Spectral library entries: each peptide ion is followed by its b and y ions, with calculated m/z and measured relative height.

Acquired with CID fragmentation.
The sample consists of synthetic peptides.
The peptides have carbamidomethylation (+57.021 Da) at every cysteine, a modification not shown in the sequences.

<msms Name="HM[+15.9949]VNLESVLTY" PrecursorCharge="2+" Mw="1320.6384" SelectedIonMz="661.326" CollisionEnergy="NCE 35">
<peakList>
  <p mz="283.129" intensity="90" ion="y_2"/>
  <p mz="396.213" intensity="50" ion="y_3"/>
  <p mz="463.724" intensity="50" ion="b_8++"/>
  <p mz="520.266" intensity="260" ion="b_9++"/>
  <p mz="570.790" intensity="999" ion="b_10++"/>
  <p mz="582.313" intensity="30" ion="y_5"/>
  <p mz="611.297" intensity="20" ion="b_5"/>
  <p mz="711.356" intensity="10" ion="y_6"/>
  <p mz="740.340" intensity="50" ion="b_6"/>
  <p mz="827.372" intensity="30" ion="b_7"/>
  <p mz="926.440" intensity="180" ion="b_8"/>
  <p mz="1039.524" intensity="230" ion="b_9"/>
  <p mz="1140.572" intensity="20" ion="b_10"/>
</peakList>
</msms>

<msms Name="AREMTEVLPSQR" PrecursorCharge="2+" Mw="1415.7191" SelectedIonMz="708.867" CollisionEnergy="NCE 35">
<peakList>
  <p mz="228.146" intensity="40" ion="b_2"/>
  <p mz="303.178" intensity="20" ion="y_2"/>
  <p mz="357.188" intensity="60" ion="b_3"/>
  <p mz="390.210" intensity="40" ion="y_3"/>
  <p mz="409.197" intensity="20" ion="b_7++"/>
  <p mz="487.262" intensity="390" ion="y_4"/>
  <p mz="488.229" intensity="110" ion="b_4"/>
  <p mz="530.776" intensity="10" ion="y_9++"/>
  <p mz="589.276" intensity="30" ion="b_5"/>
  <p mz="595.298" intensity="30" ion="y_10++"/>
  <p mz="600.346" intensity="260" ion="y_5"/>
  <p mz="621.811" intensity="20" ion="b_11++"/>
  <p mz="673.348" intensity="70" ion="y_11++"/>
  <p mz="699.415" intensity="999" ion="y_6"/>
  <p mz="718.319" intensity="170" ion="b_6"/>
  <p mz="817.387" intensity="170" ion="b_7"/>
  <p mz="828.457" intensity="110" ion="y_7"/>
  <p mz="929.505" intensity="160" ion="y_8"/>
  <p mz="930.471" intensity="669" ion="b_8"/>
  <p mz="1027.524" intensity="20" ion="b_9"/>
  <p mz="1060.546" intensity="150" ion="y_9"/>
  <p mz="1114.556" intensity="30" ion="b_10"/>
  <p mz="1189.588" intensity="190" ion="y_10"/>
  <p mz="1242.615" intensity="150" ion="b_11"/>
</peakList>
</msms>

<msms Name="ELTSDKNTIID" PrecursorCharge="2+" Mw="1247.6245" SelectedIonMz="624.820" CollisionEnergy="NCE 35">
<peakList>
  <p mz="243.134" intensity="30" ion="b_2"/>
  <p mz="247.129" intensity="310" ion="y_2"/>
  <p mz="344.182" intensity="30" ion="b_3"/>
  <p mz="360.213" intensity="20" ion="y_3"/>
  <p mz="394.693" intensity="20" ion="b_7++"/>
  <p mz="431.214" intensity="10" ion="b_4"/>
  <p mz="445.217" intensity="20" ion="b_8++"/>
  <p mz="453.232" intensity="20" ion="y_8++"/>
  <p mz="461.261" intensity="30" ion="y_4"/>
  <p mz="501.759" intensity="320" ion="b_9++"/>
  <p mz="503.756" intensity="80" ion="y_9++"/>
  <p mz="546.241" intensity="50" ion="b_5"/>
  <p mz="558.301" intensity="999" ion="b_10++"/>
  <p mz="560.298" intensity="70" ion="y_10++"/>
  <p mz="575.304" intensity="110" ion="y_5"/>
  <p mz="674.336" intensity="40" ion="b_6"/>
  <p mz="703.398" intensity="50" ion="y_6"/>
  <p mz="788.378" intensity="40" ion="b_7"/>
  <p mz="818.425" intensity="50" ion="y_7"/>
  <p mz="889.426" intensity="70" ion="b_8"/>
  <p mz="905.457" intensity="60" ion="y_8"/>
  <p mz="1002.510" intensity="859" ion="b_9"/>
  <p mz="1006.505" intensity="120" ion="y_9"/>
  <p mz="1115.594" intensity="20" ion="b_10"/>
</peakList>
</msms>

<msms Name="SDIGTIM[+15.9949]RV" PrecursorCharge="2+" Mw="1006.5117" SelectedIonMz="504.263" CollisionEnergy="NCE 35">
<peakList>
  <p mz="203.066" intensity="50" ion="b_2"/>
  <p mz="274.187" intensity="100" ion="y_2"/>
  <p mz="316.150" intensity="200" ion="b_3"/>
  <p mz="373.172" intensity="125" ion="b_4"/>
  <p mz="403.234" intensity="974" ion="y_7++"/>
  <p mz="421.223" intensity="300" ion="y_3"/>
  <p mz="445.724" intensity="425" ion="b_8++"/>
  <p mz="460.747" intensity="50" ion="y_8++"/>
  <p mz="474.219" intensity="225" ion="b_5"/>
  <p mz="534.307" intensity="400" ion="y_4"/>
  <p mz="587.304" intensity="100" ion="b_6"/>
  <p mz="635.354" intensity="225" ion="y_5"/>
  <p mz="692.376" intensity="999" ion="y_6"/>
  <p mz="734.339" intensity="50" ion="b_7"/>
  <p mz="805.460" intensity="100" ion="y_7"/>
  <p mz="890.440" intensity="50" ion="b_8"/>
</peakList>
</msms>

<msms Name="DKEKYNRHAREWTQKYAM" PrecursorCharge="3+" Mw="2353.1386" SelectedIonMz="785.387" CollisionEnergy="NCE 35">
<peakList>
  <p mz="373.172" intensity="40" ion="b_3"/>
  <p mz="384.159" intensity="20" ion="y_3"/>
  <p mz="512.254" intensity="40" ion="y_4"/>
  <p mz="649.839" intensity="20" ion="b_10++"/>
  <p mz="664.330" intensity="20" ion="b_5"/>
  <p mz="710.843" intensity="40" ion="y_11++"/>
  <p mz="714.361" intensity="100" ion="b_11++"/>
  <p mz="807.400" intensity="40" ion="b_12++"/>
  <p mz="845.915" intensity="20" ion="y_13++"/>
  <p mz="921.953" intensity="340" ion="b_14++"/>
  <p mz="927.439" intensity="80" ion="y_7"/>
  <p mz="934.474" intensity="20" ion="b_7"/>
  <p mz="986.001" intensity="999" ion="b_15++"/>
  <p mz="991.494" intensity="180" ion="y_15++"/>
  <p mz="1056.482" intensity="180" ion="y_8"/>
  <p mz="1067.532" intensity="140" ion="b_16++"/>
  <p mz="1103.051" intensity="40" ion="b_17++"/>
</peakList>
</msms>

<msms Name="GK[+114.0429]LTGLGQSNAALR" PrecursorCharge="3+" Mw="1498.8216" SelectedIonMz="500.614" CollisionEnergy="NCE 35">
<peakList>
  <p mz="175.119" intensity="90" ion="y_1"/>
  <p mz="215.642" intensity="10" ion="y_4++"/>
  <p mz="257.653" intensity="20" ion="b_4++"/>
  <p mz="272.664" intensity="60" ion="y_5++"/>
  <p mz="286.164" intensity="20" ion="b_5++"/>
  <p mz="288.203" intensity="250" ion="y_2"/>
  <p mz="300.167" intensity="160" ion="b_2"/>
  <p mz="316.180" intensity="120" ion="y_6++"/>
  <p mz="342.706" intensity="90" ion="b_6++"/>
  <p mz="359.240" intensity="410" ion="y_3"/>
  <p mz="371.216" intensity="240" ion="b_7++"/>
  <p mz="380.209" intensity="230" ion="y_7++"/>
  <p mz="408.720" intensity="460" ion="y_8++"/>
  <p mz="413.251" intensity="270" ion="b_3"/>
  <p mz="430.277" intensity="619" ion="y_4"/>
  <p mz="435.246" intensity="519" ion="b_8++"/>
  <p mz="465.262" intensity="220" ion="y_9++"/>
  <p mz="478.762" intensity="629" ion="b_9++"/>
  <p mz="493.773" intensity="170" ion="y_10++"/>
  <p mz="514.298" intensity="190" ion="b_4"/>
  <p mz="535.783" intensity="320" ion="b_10++"/>
  <p mz="544.320" intensity="999" ion="y_5"/>
  <p mz="571.320" intensity="430" ion="b_5"/>
  <p mz="600.838" intensity="270" ion="y_12++"/>
  <p mz="606.820" intensity="130" ion="b_12++"/>
  <p mz="631.352" intensity="729" ion="y_6"/>
  <p mz="663.362" intensity="40" ion="b_13++"/>
  <p mz="684.404" intensity="519" ion="b_6"/>
  <p mz="721.907" intensity="30" ion="y_13++"/>
  <p mz="741.425" intensity="220" ion="b_7"/>
  <p mz="759.411" intensity="70" ion="y_7"/>
  <p mz="816.432" intensity="60" ion="y_8"/>
  <p mz="869.484" intensity="70" ion="b_8"/>
  <p mz="956.516" intensity="30" ion="b_9"/>
</peakList>
</msms>

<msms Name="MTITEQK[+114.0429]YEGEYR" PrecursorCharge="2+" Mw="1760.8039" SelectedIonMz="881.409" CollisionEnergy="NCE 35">
<peakList>
  <p mz="338.182" intensity="380" ion="y_2"/>
  <p mz="408.680" intensity="10" ion="y_6++"/>
  <p mz="447.227" intensity="60" ion="b_4"/>
  <p mz="467.225" intensity="70" ion="y_3"/>
  <p mz="524.246" intensity="579" ion="y_4"/>
  <p mz="529.749" intensity="10" ion="y_7++"/>
  <p mz="555.268" intensity="20" ion="b_8++"/>
  <p mz="576.270" intensity="50" ion="b_5"/>
  <p mz="593.778" intensity="60" ion="y_8++"/>
  <p mz="653.289" intensity="430" ion="y_5"/>
  <p mz="658.299" intensity="30" ion="y_9++"/>
  <p mz="704.328" intensity="90" ion="b_6"/>
  <p mz="708.823" intensity="500" ion="y_10++"/>
  <p mz="765.365" intensity="410" ion="y_11++"/>
  <p mz="816.352" intensity="999" ion="y_6"/>
  <p mz="946.466" intensity="230" ion="b_7"/>
  <p mz="1058.490" intensity="519" ion="y_7"/>
  <p mz="1109.530" intensity="150" ion="b_8"/>
  <p mz="1186.549" intensity="579" ion="y_8"/>
  <p mz="1238.572" intensity="280" ion="b_9"/>
  <p mz="1295.594" intensity="50" ion="b_10"/>
  <p mz="1315.591" intensity="330" ion="y_9"/>
  <p mz="1416.639" intensity="310" ion="y_10"/>
  <p mz="1424.636" intensity="190" ion="b_11"/>
  <p mz="1529.723" intensity="40" ion="y_11"/>
  <p mz="1587.700" intensity="100" ion="b_12"/>
</peakList>
</msms>

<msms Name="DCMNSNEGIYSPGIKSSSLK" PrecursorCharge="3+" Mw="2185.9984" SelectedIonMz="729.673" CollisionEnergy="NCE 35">
<peakList>
  <p mz="276.065" intensity="150" ion="b_2"/>
  <p mz="407.105" intensity="40" ion="b_3"/>
  <p mz="458.777" intensity="100" ion="y_9++"/>
  <p mz="502.293" intensity="140" ion="y_10++"/>
  <p mz="521.148" intensity="50" ion="b_4"/>
  <p mz="583.824" intensity="100" ion="y_11++"/>
  <p mz="608.180" intensity="40" ion="b_5"/>
  <p mz="640.366" intensity="20" ion="y_12++"/>
  <p mz="649.388" intensity="20" ion="y_6"/>
  <p mz="668.877" intensity="200" ion="y_13++"/>
  <p mz="790.420" intensity="160" ion="y_15++"/>
  <p mz="833.936" intensity="360" ion="y_16++"/>
  <p mz="851.266" intensity="20" ion="b_7"/>
  <p mz="890.957" intensity="719" ion="y_17++"/>
  <p mz="908.287" intensity="20" ion="b_8"/>
  <p mz="916.546" intensity="30" ion="y_9"/>
  <p mz="956.478" intensity="999" ion="y_18++"/>
  <p mz="964.412" intensity="90" ion="b_18++"/>
  <p mz="1003.578" intensity="20" ion="y_10"/>
  <p mz="1021.371" intensity="20" ion="b_9"/>
  <p mz="1166.642" intensity="20" ion="y_11"/>
</peakList>
</msms>